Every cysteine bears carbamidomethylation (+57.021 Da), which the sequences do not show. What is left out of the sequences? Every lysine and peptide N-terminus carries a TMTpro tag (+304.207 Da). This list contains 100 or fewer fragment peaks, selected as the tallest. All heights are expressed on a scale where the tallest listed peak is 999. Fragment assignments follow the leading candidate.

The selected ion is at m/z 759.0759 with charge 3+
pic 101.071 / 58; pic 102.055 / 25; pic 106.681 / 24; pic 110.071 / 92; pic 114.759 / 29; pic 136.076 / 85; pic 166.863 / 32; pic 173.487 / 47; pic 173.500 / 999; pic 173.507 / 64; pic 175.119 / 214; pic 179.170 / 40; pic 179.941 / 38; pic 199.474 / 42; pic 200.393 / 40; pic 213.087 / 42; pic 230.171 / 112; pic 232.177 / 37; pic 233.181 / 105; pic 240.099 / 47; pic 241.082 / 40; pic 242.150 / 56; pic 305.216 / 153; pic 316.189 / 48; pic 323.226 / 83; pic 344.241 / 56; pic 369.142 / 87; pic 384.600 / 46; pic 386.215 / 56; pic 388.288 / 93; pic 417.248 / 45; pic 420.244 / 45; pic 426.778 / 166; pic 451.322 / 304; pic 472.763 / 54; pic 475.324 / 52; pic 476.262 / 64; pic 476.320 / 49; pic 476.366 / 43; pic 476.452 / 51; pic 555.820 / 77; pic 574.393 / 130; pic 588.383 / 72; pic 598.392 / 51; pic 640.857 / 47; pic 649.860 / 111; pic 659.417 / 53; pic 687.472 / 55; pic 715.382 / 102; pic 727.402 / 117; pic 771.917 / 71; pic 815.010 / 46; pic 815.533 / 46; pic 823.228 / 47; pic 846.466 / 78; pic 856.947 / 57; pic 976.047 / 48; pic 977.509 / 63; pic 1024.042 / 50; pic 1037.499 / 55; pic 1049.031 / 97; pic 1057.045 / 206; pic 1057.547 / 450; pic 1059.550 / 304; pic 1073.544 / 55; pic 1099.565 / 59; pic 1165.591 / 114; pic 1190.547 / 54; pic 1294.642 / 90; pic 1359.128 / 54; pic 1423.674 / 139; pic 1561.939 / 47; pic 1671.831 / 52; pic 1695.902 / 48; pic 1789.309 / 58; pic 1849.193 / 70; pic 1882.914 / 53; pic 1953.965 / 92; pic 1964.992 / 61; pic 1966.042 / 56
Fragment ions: [(175.119, "y1+"), (417.248, "y3+"), (846.466, "y7+"), (977.509, "y8+"), (1165.591, "y10+"), (1294.642, "y11+"), (1423.674, "y12+"), (426.778, "b2++"), (555.820, "b4++"), (649.860, "b6++"), (715.382, "b7++"), (771.917, "b8++"), (640.857, "b6-H2O++"), (101.071, "imm Q"), (102.055, "imm E"), (305.216, "whole tag")]
Candidate peptides: {"KDEESTMLQTSLER": "almost certain"}
Chemical formula: C83[13C]14H165N21[15N]4O34S; Mass error: +1.6 ppm; Explained intensity: 21%; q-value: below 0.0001; From protein: FYVE and coiled-coil domain-containing protein 1 (Fyco1, Q8VDC1); Location: 1036-1049; Protein's organism: Mus musculus; Precursor neutral mass: 2274.206 Da

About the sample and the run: Species of origin: Mus musculus. Enzyme: trypsin. Instrument used: Orbitrap Fusion. Fragmentation used: HCD.